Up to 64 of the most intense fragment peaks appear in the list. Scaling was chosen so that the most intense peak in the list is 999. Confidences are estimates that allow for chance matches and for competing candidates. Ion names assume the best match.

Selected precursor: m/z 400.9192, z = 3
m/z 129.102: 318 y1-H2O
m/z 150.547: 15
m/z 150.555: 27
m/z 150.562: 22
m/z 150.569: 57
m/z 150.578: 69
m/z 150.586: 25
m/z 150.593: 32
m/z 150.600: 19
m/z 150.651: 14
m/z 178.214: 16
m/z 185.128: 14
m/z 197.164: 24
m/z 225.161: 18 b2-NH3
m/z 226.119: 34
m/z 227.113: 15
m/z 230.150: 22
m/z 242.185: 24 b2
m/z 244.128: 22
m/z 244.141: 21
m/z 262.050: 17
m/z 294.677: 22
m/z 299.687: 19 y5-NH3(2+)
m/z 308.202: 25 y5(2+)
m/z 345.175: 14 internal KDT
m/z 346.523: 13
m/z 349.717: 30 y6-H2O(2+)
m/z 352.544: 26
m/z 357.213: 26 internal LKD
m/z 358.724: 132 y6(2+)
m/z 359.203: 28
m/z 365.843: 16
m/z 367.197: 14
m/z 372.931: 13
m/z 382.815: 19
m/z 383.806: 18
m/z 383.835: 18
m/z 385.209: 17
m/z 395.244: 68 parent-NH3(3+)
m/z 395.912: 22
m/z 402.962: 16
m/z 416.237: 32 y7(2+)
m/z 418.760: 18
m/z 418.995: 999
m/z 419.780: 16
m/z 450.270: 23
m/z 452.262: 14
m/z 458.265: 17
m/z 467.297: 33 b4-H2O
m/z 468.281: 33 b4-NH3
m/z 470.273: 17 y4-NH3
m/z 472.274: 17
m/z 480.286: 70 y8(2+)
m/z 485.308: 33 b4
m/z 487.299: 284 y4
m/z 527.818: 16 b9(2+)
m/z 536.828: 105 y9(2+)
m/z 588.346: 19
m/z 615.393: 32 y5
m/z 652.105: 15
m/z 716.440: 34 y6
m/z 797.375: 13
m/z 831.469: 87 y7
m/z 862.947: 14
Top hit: KLKDTKSRPK (prob. 0.99)
Mods: none | Elemental formula: C52H97N17O15 | Calculated mass: 1199.7350 Da | Precursor mass error: +0.6 ppm | Intensity explained: 44% | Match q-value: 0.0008 | Protein's organism: Homo sapiens

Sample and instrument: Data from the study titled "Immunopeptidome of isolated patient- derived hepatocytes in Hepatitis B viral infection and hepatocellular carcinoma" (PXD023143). Material from Homo sapiens was analysed. These are peptides measured without any protease digest. The measurements used Orbitrap Fusion Lumos as the mass spectrometer and HCD for fragmentation.